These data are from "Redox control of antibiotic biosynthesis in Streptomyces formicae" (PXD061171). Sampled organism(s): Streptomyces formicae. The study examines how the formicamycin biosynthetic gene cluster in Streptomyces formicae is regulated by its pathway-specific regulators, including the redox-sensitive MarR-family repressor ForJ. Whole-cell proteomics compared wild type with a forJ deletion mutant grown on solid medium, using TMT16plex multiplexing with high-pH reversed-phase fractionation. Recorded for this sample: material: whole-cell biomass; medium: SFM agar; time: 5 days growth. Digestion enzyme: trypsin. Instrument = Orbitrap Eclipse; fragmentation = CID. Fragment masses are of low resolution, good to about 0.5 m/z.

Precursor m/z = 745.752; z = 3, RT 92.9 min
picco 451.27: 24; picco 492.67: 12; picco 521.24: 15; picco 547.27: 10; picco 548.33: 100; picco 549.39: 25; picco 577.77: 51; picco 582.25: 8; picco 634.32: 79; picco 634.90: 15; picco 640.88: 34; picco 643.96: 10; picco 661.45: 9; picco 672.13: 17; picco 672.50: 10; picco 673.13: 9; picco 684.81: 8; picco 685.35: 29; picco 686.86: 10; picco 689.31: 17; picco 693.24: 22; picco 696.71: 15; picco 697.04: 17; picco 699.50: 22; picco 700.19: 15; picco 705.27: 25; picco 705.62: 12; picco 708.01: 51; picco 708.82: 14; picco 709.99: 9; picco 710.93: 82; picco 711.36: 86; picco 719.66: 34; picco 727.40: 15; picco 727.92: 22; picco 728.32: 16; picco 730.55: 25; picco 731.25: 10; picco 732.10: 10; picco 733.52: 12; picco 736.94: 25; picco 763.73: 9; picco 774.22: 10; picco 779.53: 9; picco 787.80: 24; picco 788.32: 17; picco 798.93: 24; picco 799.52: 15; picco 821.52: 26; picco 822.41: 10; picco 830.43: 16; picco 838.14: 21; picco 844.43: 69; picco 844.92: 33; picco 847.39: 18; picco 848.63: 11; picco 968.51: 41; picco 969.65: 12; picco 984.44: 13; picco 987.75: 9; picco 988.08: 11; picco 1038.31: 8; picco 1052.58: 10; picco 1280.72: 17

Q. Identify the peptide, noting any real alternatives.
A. (tmtpro)-DAGDLAHGLLFC(cam)LPK(tmtpro) - confident

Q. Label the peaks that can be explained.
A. {"548.33": "y2", "634.32": "b10++", "844.43": "y12++ or b13++", "577.77": "b9++", "708.01": "b11++", "968.51": "y5", "821.52": "y4", "549.39": "y2 isotope", "730.55": "y10++", "787.80": "b12++", "451.27": "y1", "847.39": "b6", "521.24": "b8++", "984.44": "b7", "492.67": "b7++", "969.65": "y5 isotope", "822.41": "y4 isotope", "661.45": "y3"}